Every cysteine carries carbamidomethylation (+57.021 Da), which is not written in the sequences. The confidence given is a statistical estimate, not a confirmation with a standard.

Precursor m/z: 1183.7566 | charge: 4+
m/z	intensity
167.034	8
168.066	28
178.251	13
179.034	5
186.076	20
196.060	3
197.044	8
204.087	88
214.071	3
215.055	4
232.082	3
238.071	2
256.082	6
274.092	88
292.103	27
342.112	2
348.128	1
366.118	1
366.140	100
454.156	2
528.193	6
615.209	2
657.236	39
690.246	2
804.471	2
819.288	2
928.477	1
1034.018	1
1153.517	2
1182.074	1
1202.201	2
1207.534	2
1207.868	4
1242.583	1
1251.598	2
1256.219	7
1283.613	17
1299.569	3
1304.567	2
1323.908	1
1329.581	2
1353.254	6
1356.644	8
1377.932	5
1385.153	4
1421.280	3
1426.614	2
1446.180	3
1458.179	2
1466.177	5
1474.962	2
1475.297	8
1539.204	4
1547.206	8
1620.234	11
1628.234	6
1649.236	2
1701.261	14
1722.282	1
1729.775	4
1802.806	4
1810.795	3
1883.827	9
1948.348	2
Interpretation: none found
Measured neutral mass: 4730.997 Da

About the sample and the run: The specimen is from Homo sapiens. Digestion protease: trypsin. Instrument = Orbitrap Fusion Lumos; fragmentation = HCD.